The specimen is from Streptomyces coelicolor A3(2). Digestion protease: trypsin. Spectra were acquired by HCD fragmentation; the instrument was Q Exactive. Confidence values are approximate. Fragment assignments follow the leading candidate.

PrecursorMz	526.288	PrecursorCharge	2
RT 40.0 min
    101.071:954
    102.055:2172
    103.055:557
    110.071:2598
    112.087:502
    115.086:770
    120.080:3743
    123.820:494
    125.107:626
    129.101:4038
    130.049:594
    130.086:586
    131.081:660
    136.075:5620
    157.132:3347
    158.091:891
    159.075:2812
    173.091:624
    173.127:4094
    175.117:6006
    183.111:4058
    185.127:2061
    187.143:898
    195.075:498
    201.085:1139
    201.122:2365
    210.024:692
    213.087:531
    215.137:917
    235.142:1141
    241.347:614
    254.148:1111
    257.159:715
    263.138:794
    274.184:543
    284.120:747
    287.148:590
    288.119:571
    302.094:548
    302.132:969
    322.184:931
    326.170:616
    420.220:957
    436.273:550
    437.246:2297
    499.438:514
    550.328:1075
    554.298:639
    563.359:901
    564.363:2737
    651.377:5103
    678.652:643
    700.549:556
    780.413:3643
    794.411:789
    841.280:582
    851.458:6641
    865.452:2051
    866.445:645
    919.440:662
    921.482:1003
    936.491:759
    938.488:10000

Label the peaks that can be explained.
- 175.117: y1
- 274.184: y2
- 437.246: y3
- 550.328: y4
- 651.377: y5
- 780.413: y6
- 851.458: y7
- 938.488: y8
- 201.122: b2
- 158.091: y1-NH3
- 257.159: y2-NH3
- 420.220: y3-NH3
- 183.111: b2-H2O
- 254.148: b3-H2O
- 173.127: a2
- 131.081: int SA-CO
- 159.075: int SA
- 173.091: int AE-CO
- 187.143: int TL-CO
- 201.085: int AE
- 215.137: int TL
- 235.142: int YV-CO
- 263.138: int YV
- 284.120: int AET-H2O
- 302.132: int AET
- 102.055: imm. E
- 112.087: imm. R-NH3
- 136.075: imm. Y

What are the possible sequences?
{"ISAETLYVR": "confident, 99%"}

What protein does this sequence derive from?
DNA-binding protein (SCO4198, Q9FCH1), residues 62 to 70.

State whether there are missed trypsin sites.
None present.

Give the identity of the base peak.
m/z 938.488 = y8; the last 8 residues (SAETLYVR), charge 1+.

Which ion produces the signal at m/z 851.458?
Assignment for m/z 851.458: y7, i.e. the last 7 residues (AETLYVR), charge 1+.